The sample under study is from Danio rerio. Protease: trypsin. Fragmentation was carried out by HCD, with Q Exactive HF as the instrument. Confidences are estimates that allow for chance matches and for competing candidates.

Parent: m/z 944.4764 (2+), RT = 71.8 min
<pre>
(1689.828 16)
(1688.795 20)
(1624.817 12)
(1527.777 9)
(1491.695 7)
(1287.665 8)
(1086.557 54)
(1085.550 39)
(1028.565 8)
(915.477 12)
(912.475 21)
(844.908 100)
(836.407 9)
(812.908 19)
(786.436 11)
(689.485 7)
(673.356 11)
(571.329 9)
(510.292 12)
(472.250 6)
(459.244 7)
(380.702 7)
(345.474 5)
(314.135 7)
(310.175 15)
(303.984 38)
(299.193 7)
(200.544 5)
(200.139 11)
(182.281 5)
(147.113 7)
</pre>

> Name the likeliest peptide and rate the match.
1. AKPTDAEM(ox)LEIYSLYK, probability 0.99

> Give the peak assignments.
  147.11 y1
  200.14 b2
  310.18 y2
  314.14 PTD internal
  510.29 y4
  673.36 y5
  786.44 y6
  812.91 y14-CH4SO(2+)
  844.91 y14(2+)
  912.48 precursor-CH4SO(2+)
  915.48 y7
  1028.57 y8
  1624.82 y14-CH4SO
  1688.80 y14

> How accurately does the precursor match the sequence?
We calculate m/z 944.4741, so the error is +2.5 ppm.